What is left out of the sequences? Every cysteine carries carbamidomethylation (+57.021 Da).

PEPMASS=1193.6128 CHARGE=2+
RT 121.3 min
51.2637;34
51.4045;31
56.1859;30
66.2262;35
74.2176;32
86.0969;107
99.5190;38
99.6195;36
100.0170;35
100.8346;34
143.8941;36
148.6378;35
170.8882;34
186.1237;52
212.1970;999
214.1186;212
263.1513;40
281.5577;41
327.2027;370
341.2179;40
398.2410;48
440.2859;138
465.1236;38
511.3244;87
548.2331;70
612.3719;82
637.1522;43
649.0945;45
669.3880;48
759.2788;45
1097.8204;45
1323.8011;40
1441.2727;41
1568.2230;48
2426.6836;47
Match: NVIIATGSEVTPFPGLEIDEER
Est. probability: 90%
Modified residues: none
Precursor mass error: +2.0 ppm
Intensity explained: 37%
Bonds covered: 7 of 21
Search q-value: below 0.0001
Source protein: Dihydrolipoyl dehydrogenase (CNAG_07004, J9VKA9)
Location: 183-204
Neutral mass: 2385.211 Da
Residues whose order the peaks leave open: N1-V2, S8-I18, D19-R22
Annotated peaks: b3 at 327.2027; b2 at 214.1186; b4 at 440.2859; immonium L/I at 86.0969; b5 at 511.3244; b6 at 612.3719; y4 at 548.2331; a2 at 186.1237; b7 at 669.3880

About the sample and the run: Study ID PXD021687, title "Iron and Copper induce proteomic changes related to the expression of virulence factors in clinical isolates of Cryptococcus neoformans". Biological source: Cryptococcus neoformans VNI. Sample conditions: strain: clinical isolate 2807 (VNI); material: cytoplasmic protein extract of yeast cells; medium: minimal medium. The proteins had been digested by trypsin. Instrument = Q Exactive HF.